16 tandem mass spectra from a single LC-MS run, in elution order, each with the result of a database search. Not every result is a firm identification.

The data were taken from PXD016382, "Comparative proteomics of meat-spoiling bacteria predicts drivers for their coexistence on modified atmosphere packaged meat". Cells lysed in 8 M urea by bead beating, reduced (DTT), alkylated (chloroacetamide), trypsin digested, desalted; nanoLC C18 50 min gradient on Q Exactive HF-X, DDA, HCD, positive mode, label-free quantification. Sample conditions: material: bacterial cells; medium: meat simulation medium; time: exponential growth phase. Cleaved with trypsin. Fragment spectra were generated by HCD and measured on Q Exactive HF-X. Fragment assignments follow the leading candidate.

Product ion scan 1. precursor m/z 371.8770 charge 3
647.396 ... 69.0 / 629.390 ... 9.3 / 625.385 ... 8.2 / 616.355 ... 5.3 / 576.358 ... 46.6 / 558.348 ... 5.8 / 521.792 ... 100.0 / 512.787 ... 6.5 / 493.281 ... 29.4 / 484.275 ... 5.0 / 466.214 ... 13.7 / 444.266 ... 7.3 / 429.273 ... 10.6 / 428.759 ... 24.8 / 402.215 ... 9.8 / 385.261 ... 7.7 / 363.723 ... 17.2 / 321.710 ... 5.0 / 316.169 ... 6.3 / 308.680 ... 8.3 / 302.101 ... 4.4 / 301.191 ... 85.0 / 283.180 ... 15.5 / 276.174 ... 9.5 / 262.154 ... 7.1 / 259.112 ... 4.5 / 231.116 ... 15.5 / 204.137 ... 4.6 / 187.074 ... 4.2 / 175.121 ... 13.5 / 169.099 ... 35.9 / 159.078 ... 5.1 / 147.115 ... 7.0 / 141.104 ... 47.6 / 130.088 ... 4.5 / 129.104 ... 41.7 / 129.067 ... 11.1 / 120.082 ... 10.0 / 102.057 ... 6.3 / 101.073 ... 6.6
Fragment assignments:
- y(1) +R, 175.121
- y(3) +PI, 385.261
- y(5)^2 +TR, 321.710
- y(7)^2 +DV, 428.759
- y(8)^2 +E, 493.281
- y(9)^2 +G, 521.792
- b(2) +AG, 129.067
- y(5)-17, 625.385
- y(8)-18^2, 484.275
- y(9)-18^2, 512.787
- a(2), 101.073
- int GED, 302.101
- imm. E, 102.057
What it could be: {"AGEDVTRPIR": "secure"}

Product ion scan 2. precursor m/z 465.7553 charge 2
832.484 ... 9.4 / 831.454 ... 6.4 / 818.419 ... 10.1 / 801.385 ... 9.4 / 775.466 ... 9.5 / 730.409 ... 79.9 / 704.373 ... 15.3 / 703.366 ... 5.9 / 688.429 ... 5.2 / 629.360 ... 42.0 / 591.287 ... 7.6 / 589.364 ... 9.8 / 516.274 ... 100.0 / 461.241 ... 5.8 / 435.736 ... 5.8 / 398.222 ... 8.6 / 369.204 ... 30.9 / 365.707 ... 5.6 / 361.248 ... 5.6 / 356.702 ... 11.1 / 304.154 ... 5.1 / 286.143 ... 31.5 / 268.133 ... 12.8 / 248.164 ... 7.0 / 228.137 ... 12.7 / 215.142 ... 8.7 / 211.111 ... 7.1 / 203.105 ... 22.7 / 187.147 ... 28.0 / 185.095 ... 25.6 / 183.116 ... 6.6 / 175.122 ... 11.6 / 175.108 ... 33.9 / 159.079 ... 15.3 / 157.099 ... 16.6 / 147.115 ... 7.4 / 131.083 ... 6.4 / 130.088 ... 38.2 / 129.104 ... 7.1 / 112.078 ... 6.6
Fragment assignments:
- y(1) +K, 147.115
- y(4) +ENA, 461.241
- y(6) +LE, 703.366
- b(2) +LN, 228.137
- y(1)-18, 129.104
- y(1)-17, 130.088
- b(2)-17, 211.111
What it could be: {"LNLEENAK": "probable"}

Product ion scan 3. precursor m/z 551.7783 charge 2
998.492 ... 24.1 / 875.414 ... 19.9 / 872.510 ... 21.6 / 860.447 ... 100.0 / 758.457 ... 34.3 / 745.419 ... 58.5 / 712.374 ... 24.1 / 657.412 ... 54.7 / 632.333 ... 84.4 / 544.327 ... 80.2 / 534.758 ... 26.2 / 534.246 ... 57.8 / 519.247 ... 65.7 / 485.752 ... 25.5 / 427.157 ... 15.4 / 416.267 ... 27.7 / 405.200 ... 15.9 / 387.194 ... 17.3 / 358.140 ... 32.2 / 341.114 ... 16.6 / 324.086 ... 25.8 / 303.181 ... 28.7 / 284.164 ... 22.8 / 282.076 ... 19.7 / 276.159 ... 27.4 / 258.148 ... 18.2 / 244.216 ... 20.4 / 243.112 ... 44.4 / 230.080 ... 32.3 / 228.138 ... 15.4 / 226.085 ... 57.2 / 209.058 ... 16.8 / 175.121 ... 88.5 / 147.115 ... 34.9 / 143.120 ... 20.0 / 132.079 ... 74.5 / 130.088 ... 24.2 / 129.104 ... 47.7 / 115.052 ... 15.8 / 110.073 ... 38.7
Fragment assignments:
- y(1) +K, 147.115
- y(2) +E, 276.159
- y(3) +E, 405.200
- y(4) +N, 519.247
- y(5) +L, 632.333
- y(6) +I, 745.419
- y(7) +D, 860.447
- b(2) +NQ, 243.112
- b(3) +D, 358.140
- y(1)-18, 129.104
- y(1)-17, 130.088
- y(2)-18, 258.148
- y(3)-18, 387.194
- y(8)-18^2, 485.752
- b(2)-17, 226.085
- b(3)-17, 341.114
- int LN, 228.138
What it could be: {"NQDILNEEK": "secure"}
Apparently also in the isolation window: DNNTIQIQR (2+, m/z 551.29): y(1) 175.121, b(2) 230.080, y(2) 303.181, y(3) 416.267, y(4) 544.327, y(5) 657.412, y(6) 758.457, y(7) 872.510

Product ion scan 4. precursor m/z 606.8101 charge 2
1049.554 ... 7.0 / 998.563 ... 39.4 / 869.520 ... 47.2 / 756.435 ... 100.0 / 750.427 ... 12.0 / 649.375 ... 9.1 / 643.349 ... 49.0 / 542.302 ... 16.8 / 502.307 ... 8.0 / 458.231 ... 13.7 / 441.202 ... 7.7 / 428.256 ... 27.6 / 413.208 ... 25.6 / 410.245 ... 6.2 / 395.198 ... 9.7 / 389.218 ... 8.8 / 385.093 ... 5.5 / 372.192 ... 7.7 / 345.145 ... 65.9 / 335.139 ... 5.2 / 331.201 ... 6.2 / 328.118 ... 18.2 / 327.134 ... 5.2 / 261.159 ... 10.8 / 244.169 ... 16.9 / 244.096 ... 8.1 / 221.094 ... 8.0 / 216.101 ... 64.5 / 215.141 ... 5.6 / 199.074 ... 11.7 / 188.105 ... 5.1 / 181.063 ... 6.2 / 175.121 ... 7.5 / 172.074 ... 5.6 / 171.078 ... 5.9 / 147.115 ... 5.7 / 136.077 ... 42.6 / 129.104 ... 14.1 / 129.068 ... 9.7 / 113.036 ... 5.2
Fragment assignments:
- y(1) +K, 147.115
- y(2) +N, 261.159
- y(3) +Q, 389.218
- y(4) +I, 502.307
- y(5) +F, 649.375
- y(6) +T, 750.427
- y(9) +GNQ, 1049.554
- b(2) +YG, 221.094
- b(3) +N, 335.139
- y(1)-18, 129.104
- y(3)-17, 372.192
- imm. Y, 136.077
What it could be: {"YGNQTFIQNK": "secure"}
Apparently also in the isolation window: TNEIITNPSPK (2+, m/z 607.33): b(2) 216.101, y(2) 244.169, y(3) 331.201, b(3) 345.145, y(4) 428.256, b(4) 458.231, y(5) 542.302, y(6) 643.349, y(7) 756.435, y(8) 869.520, y(9) 998.563

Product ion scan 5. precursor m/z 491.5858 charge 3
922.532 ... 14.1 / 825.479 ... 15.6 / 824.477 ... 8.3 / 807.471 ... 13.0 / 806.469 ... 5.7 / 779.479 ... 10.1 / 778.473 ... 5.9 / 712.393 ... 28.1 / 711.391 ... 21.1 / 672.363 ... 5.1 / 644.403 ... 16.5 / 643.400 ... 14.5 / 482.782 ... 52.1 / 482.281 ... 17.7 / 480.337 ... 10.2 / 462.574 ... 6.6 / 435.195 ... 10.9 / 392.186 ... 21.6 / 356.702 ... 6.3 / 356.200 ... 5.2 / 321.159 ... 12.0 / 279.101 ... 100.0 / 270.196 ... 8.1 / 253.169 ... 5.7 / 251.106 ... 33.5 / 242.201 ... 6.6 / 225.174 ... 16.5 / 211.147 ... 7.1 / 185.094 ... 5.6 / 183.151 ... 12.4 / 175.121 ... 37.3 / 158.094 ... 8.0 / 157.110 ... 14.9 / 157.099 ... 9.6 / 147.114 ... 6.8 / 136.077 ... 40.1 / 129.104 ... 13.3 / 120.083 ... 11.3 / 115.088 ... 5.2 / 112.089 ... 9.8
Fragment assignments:
- y(1) +K, 147.114
- b(2) +SP, 185.094
- a(2), 157.099
- imm. F, 120.083
- imm. Y, 136.077
What it could be: {"SPALNFGYNSM(ox)KK": "uncertain"}

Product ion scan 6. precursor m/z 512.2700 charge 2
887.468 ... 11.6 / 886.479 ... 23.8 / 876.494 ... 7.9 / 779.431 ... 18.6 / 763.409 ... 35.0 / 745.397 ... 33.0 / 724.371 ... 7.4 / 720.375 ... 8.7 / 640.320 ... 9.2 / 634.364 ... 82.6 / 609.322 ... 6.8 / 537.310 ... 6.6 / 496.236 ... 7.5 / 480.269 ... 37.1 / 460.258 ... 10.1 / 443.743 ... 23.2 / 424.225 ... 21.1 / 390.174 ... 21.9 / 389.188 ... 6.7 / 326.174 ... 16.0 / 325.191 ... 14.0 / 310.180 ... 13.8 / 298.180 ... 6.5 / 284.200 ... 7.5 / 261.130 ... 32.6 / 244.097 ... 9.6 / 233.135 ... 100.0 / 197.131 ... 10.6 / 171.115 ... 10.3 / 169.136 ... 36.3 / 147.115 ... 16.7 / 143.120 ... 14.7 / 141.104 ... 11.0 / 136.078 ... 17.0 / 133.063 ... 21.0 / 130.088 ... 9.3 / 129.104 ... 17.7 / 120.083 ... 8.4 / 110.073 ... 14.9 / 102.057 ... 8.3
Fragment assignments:
- y(1) +K, 147.115
- y(2) +Y, 310.180
- y(3) +N, 424.225
- y(4) +L, 537.310
- y(5) +P, 634.364
- y(6) +E, 763.409
- y(7) +I, 876.494
- b(2) +M(ox)I, 261.130
- b(3) +E, 390.174
- y(1)-18, 129.104
- y(1)-17, 130.088
- y(6)-18, 745.397
- b(2)-64, 197.131
- b(3)-64, 326.174
- a(2), 233.135
- prec-64^2, 480.269
- int PLN, 325.191
- imm. E, 102.057
- imm. Y, 136.078
What it could be: {"M(ox)IEPLNYK": "secure"}

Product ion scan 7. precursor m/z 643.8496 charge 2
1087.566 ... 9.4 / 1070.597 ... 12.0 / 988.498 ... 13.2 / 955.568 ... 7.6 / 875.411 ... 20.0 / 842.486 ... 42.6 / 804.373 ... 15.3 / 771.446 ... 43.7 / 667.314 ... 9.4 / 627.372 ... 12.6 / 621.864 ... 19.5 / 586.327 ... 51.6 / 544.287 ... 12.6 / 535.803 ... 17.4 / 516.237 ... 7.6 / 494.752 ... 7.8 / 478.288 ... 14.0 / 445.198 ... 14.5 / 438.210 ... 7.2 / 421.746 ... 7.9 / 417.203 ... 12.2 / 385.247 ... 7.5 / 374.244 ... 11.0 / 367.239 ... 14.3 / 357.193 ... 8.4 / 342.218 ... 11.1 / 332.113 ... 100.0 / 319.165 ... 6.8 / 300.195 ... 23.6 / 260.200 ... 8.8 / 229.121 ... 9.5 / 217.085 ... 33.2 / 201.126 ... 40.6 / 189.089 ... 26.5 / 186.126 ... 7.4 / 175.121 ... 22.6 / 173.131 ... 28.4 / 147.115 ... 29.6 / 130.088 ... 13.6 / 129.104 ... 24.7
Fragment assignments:
- y(1) +K, 147.115
- y(2) +L, 260.200
- y(3) +N, 374.244
- y(1)-17, 130.088
What it could be: {"KLM(ox)DQPPSNLK": "favoured", "PNDGKKEGSNIK": "outside chance"}
Different peptides fit this precursor.

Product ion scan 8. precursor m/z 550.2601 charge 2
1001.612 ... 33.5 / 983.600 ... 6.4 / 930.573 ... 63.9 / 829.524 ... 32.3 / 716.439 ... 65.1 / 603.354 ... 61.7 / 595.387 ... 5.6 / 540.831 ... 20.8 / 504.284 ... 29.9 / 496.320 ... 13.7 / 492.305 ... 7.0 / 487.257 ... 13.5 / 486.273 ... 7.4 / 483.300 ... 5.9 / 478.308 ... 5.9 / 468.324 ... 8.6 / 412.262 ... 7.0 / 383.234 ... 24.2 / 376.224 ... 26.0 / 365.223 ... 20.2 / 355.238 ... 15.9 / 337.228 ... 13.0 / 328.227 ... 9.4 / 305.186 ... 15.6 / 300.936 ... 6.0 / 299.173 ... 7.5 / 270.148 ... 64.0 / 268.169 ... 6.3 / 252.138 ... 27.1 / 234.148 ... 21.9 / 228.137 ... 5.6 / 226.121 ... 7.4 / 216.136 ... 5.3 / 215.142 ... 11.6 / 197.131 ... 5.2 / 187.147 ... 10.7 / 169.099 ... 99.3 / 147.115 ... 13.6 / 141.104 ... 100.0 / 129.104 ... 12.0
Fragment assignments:
- y(1) +K, 147.115
- y(4)-18, 504.284
What it could be: {"MTDTEIFDK": "uncertain"}

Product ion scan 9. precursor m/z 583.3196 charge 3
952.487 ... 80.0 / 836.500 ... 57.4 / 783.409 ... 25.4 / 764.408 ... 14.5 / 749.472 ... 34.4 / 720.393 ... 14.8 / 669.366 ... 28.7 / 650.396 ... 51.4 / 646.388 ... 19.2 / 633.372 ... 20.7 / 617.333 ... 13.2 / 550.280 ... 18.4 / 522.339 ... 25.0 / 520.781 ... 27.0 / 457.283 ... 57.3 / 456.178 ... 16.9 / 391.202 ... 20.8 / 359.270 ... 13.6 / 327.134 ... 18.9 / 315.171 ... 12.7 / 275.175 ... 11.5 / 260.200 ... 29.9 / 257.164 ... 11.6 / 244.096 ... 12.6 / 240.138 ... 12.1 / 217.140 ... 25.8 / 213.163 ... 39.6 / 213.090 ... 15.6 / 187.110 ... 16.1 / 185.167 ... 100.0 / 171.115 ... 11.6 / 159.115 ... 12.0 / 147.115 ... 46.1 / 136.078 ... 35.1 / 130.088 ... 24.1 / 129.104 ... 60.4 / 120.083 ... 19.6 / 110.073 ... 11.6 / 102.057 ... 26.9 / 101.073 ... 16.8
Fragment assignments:
- y(1) +K, 147.115
- y(2) +L, 260.200
- y(3) +V, 359.270
- y(4) +Y, 522.339
- y(5) +Q, 650.396
- y(6) +V, 749.472
- y(7) +S, 836.500
- b(2) +KQ, 257.164
- b(4) +SL, 457.283
- b(6) +PD, 669.366
- b(7) +N, 783.409
- y(1)-18, 129.104
- y(1)-17, 130.088
- y(5)-17, 633.372
- b(2)-17, 240.138
- b(2)-18^2, 120.083
- int SVQ, 315.171
- int PDN, 327.134
- int VQY, 391.202
- int PDNE, 456.178
- imm. Q, 101.073
- imm. E, 102.057
- imm. Y, 136.078
What it could be: {"KQSLPDNESVQYVLK": "secure"}

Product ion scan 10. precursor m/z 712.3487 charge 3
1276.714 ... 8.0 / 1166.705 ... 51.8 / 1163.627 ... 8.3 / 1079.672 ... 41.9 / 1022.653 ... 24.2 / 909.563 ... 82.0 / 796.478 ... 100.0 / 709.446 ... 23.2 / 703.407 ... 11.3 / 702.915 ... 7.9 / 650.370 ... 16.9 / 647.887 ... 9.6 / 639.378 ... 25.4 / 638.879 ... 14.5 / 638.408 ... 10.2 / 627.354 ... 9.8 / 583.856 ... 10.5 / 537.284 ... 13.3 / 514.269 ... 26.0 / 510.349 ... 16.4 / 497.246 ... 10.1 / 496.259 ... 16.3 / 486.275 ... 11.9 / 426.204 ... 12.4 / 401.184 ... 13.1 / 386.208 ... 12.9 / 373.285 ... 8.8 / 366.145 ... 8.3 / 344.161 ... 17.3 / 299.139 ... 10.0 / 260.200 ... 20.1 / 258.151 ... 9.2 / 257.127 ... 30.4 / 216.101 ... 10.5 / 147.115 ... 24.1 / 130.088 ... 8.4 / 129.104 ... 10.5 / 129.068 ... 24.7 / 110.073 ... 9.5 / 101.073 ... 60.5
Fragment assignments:
- y(1) +K, 147.115
- y(1)-17, 130.088
- imm. H, 110.073
What it could be: {"AMSADKDGDAHYDVISALQK": "uncertain"}

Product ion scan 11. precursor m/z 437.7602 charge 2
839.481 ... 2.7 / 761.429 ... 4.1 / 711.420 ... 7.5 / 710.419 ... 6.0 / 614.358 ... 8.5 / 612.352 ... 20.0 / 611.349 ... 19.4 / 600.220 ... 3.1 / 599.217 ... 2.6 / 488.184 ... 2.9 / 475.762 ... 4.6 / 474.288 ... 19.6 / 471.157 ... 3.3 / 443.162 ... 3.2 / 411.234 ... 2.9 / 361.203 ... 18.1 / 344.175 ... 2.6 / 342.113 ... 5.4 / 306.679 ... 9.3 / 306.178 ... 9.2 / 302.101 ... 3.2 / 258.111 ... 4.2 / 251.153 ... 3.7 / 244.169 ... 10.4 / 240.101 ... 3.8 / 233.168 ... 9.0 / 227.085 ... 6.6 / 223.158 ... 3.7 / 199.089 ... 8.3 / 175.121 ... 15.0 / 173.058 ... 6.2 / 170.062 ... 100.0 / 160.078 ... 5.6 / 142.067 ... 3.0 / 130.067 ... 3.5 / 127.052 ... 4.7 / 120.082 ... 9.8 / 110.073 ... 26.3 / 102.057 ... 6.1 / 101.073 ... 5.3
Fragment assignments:
- y(2) +PK, 244.169
- y(6), 614.358
- y(7) +F, 761.429
- a(2), 233.168
- imm. F, 120.082
What it could be: {"LFADIAPK": "probable"}

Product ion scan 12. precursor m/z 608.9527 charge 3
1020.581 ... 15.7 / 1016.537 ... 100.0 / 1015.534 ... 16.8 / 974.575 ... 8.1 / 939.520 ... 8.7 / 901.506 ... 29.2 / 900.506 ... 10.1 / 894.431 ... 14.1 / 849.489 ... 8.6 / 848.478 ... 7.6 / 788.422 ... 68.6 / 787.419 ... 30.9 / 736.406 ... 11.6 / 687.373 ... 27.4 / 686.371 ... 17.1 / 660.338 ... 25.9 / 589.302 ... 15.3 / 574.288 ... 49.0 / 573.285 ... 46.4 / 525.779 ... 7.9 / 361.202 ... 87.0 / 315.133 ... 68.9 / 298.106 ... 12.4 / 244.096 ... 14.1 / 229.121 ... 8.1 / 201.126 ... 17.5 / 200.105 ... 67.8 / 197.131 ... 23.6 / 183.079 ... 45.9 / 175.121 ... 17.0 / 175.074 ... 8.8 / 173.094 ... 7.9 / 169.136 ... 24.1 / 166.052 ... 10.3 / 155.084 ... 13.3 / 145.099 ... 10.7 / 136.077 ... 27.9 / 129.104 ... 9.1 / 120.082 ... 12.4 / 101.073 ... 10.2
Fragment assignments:
- y(1) +R, 175.121
- y(7), 939.520
- y(8)-17^2, 525.779
- a(2), 175.074
- imm. F, 120.082
- imm. Y, 136.077
What it could be: {"DSYDNYQFNDIFKR": "uncertain"}

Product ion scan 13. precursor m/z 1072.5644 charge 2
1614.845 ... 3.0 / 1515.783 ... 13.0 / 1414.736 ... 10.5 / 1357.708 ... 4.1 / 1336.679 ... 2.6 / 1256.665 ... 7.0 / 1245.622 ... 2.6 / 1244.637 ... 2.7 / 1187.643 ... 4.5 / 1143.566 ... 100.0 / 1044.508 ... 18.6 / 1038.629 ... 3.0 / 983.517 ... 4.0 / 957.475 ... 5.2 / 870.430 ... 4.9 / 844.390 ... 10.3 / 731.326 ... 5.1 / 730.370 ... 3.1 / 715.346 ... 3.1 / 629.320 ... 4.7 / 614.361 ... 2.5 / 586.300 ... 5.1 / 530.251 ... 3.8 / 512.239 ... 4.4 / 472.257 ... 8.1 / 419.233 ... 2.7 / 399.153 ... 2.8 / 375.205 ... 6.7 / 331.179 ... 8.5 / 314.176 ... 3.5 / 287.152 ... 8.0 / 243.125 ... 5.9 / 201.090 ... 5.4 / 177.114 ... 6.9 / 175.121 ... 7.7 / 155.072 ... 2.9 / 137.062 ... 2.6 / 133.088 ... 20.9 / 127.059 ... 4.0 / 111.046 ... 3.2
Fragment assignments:
- y(1) +R, 175.121
- y(3) +AE, 375.205
- y(4) +P, 472.257
- y(5) +N, 586.300
- y(6) +E, 715.346
- y(7) +E, 844.390
- y(8) +I, 957.475
- y(9) +S, 1044.508
- y(11) +IV, 1256.665
- y(12) +T, 1357.708
- y(13) +G, 1414.736
- y(14) +T, 1515.783
- y(15) +V, 1614.845
- b(2) +AE, 201.090
- b(3) +I, 314.176
- b(5) +SE, 530.251
- b(6) +V, 629.320
- b(7) +T, 730.370
- b(5)-18, 512.239
- b(9)-18, 870.430
- b(10)-18, 983.517
What it could be: {"AEISEVTGTIVSIEENPAER": "probable"}

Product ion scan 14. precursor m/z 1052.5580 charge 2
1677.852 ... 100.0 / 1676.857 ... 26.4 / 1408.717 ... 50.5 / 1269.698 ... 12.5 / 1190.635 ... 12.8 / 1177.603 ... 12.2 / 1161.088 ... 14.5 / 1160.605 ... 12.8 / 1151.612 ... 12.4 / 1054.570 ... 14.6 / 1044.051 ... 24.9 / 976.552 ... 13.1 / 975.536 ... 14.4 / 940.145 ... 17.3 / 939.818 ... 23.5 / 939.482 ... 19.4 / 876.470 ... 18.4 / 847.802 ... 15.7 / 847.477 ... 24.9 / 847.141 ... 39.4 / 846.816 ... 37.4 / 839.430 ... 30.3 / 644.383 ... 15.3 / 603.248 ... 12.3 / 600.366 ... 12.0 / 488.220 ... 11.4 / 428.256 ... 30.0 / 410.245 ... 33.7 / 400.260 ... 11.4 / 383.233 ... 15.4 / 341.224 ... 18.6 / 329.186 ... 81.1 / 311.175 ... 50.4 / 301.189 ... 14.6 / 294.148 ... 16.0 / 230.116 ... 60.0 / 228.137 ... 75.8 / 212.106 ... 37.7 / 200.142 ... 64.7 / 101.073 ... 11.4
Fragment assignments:
- y(7), 644.383
- y(9) +TM, 876.470
- y(10) +V, 975.536
- y(16), 1676.857
- b(2) +QT, 230.116
- b(3) +V, 329.186
- b(4) +V, 428.256
- b(2)-18, 212.106
- b(3)-18, 311.175
- b(4)-18, 410.245
- a(1), 101.073
- a(3), 301.189
- a(4), 400.260
- prec-17^2, 1044.051
- int PNFE, 488.220
- int PNFED, 603.248
What it could be: {"QTVVPNFEDVVTMGANAAIK": "probable"}

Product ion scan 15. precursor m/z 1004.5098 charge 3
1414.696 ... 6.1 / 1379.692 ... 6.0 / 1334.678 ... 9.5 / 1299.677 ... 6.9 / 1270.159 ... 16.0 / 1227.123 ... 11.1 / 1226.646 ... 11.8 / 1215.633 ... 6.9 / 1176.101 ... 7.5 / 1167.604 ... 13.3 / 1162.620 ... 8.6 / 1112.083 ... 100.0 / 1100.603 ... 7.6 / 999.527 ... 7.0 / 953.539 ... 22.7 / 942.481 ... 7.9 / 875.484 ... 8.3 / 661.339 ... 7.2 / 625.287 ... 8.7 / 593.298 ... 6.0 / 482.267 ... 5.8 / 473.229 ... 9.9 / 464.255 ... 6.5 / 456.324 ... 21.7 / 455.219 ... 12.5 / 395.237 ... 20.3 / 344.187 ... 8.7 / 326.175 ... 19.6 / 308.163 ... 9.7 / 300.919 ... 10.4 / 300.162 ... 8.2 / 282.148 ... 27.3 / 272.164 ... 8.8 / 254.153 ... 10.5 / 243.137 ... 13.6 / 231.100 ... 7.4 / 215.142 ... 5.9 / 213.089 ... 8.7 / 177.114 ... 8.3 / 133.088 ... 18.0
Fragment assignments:
- y(7), 661.339
- y(9) +LT, 875.484
- y(12) +GMV, 1162.620
- y(13) +H, 1299.677
- y(14) +D, 1414.696
- y(19)^2, 942.481
- y(22)^2 +PEL, 1112.083
- y(23)^2 +Q, 1176.101
- y(24)^2 +T, 1226.646
- y(25)^2 +S, 1270.159
- y(26)^2 +E, 1334.678
- b(2) +ET, 231.100
- b(3) +L, 344.187
- b(4) +E, 473.229
- y(23)-17^2, 1167.604
- b(2)-18, 213.089
- b(3)-18, 326.175
- b(4)-18, 455.219
- int TL, 215.142
- int LE, 243.137
- int LTG-18, 254.153
- int LTG, 272.164
- int PELAA, 482.267
What it could be: {"ETLESTQPELAADVIDHGMVLTGGGAMLR": "probable"}

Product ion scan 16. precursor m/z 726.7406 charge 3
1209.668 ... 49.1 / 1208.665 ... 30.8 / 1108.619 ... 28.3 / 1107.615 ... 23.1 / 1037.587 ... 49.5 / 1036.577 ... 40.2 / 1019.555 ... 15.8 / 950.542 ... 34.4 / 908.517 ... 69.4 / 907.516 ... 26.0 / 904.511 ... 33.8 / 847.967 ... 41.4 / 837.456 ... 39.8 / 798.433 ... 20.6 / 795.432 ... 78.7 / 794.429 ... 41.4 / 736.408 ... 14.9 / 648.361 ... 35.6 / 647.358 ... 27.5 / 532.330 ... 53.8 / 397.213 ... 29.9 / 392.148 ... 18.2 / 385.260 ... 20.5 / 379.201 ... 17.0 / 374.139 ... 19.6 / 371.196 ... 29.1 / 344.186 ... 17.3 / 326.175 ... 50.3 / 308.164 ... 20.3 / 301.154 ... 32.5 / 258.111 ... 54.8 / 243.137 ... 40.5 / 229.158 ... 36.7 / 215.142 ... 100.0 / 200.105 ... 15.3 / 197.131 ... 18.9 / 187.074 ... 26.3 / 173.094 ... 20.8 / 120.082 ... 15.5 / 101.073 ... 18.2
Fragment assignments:
- y(14)^2, 798.433
- y(15)^2 +V, 847.967
- y(16)^2 +L, 904.511
- b(2) +DA, 187.074
- b(3) +A, 258.111
- b(4) +L, 371.196
- imm. Q, 101.073
What it could be: {"DAALLVDESVQHAVIETVIR": "probable"}